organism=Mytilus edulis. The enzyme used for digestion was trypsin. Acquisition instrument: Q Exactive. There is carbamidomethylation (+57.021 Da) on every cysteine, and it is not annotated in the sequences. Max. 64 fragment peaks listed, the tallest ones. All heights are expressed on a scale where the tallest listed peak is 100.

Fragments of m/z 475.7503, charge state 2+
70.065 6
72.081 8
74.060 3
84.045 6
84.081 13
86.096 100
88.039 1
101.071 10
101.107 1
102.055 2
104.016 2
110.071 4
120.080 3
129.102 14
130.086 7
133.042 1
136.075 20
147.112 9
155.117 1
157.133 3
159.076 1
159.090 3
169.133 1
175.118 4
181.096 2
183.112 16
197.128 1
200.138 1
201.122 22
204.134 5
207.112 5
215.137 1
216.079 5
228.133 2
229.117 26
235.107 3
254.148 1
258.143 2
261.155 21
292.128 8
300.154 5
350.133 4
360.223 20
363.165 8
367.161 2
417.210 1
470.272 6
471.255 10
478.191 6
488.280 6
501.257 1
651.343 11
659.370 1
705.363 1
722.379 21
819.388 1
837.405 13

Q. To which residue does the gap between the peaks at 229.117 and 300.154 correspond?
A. Peak-to-peak difference 71.037; matches alanine (A), residue mass 71.037.

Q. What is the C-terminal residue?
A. That is lysine (K).

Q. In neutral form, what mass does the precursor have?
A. 949.486 Da, found by subtracting 1.00728 from the m/z and multiplying the difference by 2.

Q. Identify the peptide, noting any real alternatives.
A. LDAYQVGGK (secure, 99%)

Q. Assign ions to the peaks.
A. y1 at 147.112, y2 at 204.134, y3 at 261.155, y4 at 360.223, y5 at 488.280, y6 at 651.343, y7 at 722.379, y8 at 837.405, b2 at 229.117, b3 at 300.154, y1-H2O at 129.102, y1-NH3 at 130.086, y5-NH3 at 471.255, y8-H2O at 819.388, a2 at 201.122, QV-CO internal at 200.138, AY-CO internal at 207.112, QV internal at 228.133, AY internal at 235.107, YQ internal at 292.128, DAY internal at 350.133, AYQ internal at 363.165, DAYQ internal at 478.191, imm. V at 72.081, imm. Q-NH3 at 84.045, imm. K-NH3 at 84.081, imm. L/I at 86.096, imm. D at 88.039, imm. Q at 101.071, imm. K at 101.107, imm. Y at 136.075

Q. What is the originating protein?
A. UspA domain-containing protein (MEDL_60916, A0A8S3UYX3), residues 88 to 96.

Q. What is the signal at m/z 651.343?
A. m/z 651.343 = y6; the last 6 residues (YQVGGK), charge 1+.